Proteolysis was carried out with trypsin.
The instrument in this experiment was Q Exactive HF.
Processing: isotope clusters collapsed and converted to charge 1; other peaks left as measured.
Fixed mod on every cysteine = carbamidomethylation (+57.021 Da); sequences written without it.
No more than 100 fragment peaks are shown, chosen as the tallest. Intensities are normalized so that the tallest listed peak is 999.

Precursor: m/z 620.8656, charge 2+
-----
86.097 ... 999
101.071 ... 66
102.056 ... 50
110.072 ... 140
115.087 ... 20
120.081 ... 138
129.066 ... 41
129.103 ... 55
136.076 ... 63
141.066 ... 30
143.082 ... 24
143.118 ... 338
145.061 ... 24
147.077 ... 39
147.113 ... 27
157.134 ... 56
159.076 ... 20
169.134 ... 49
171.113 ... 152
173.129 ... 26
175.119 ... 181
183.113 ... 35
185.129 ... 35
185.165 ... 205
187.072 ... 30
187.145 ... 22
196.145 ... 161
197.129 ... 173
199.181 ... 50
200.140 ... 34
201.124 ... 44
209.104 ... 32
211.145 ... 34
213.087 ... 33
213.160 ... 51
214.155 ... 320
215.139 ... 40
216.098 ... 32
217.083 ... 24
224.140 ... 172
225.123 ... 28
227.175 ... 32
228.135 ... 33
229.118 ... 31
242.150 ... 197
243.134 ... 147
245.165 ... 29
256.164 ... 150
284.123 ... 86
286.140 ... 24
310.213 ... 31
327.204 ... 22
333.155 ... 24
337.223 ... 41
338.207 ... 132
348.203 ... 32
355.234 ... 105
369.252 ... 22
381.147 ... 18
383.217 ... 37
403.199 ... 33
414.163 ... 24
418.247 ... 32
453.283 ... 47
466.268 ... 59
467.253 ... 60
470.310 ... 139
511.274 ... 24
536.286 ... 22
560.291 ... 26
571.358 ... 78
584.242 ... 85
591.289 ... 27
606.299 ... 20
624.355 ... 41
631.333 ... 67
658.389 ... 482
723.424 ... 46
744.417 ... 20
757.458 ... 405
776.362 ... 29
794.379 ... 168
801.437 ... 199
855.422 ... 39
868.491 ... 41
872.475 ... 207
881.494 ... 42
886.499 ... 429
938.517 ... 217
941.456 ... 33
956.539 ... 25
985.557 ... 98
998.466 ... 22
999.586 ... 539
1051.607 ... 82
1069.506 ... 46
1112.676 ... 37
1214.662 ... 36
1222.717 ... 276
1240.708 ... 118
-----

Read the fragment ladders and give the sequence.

The neutral mass calculated from the precursor m/z 620.8656 and charge 2+ is 1239.717 Da.

y series, read from the C-terminus, starting from water plus a proton (19.018):
y1 175.119: +156.101 = R
y? 470.310: +295.191 = a stretch that the mass alone does not identify
y? 571.358: +101.048 = T
y? 658.389: +87.031 = S
y? 757.458: +99.069 = V
y? 886.499: +129.041 = E
y? 999.586: +113.087 = L/I
y? 1112.676: +113.090 = L/I
Last y -> MH+ (whole peptide): 128.05 = Q

For the b series, read from the N-terminus and start from a proton (1.007):
b2 242.150: +241.143 = a gap that could be L/I + Q
b3 355.234: +113.084 = L/I

Combined: QLLEVST(295.191 Da)R. These steps give only the mass of each gap. L stands for leucine or isoleucine, which have the same mass.

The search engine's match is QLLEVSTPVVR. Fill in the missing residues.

295.191: PVV, 295.190 by calculation
Whole peptide: calculated 1239.719 Da, measured 1239.717.

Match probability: 99%
Marked peaks: [(86.10, "imm L/I"), (101.07, "a1"), (102.06, "imm E"), (169.13, "internal-PV-CO"), (175.12, "y1"), (197.13, "internal-PV"), (199.18, "internal-LL-CO"), (201.12, "internal-EV-CO"), (214.16, "a2"), (215.14, "internal-LE-CO"), (224.14, "b2-H2O"), (225.12, "b2-NH3"), (227.18, "internal-LL"), (229.12, "internal-EV"), (242.15, "b2"), (243.13, "internal-LE"), (286.14, "internal-STP"), (337.22, "b3-H2O"), (338.21, "b3-NH3"), (355.23, "b3"), (453.28, "y4-NH3"), (466.27, "b4-H2O"), (467.25, "b4-NH3"), (470.31, "y4"), (571.36, "y5"), (658.39, "y6"), (757.46, "y7"), (886.50, "y8"), (999.59, "y9"), (1112.68, "y10")]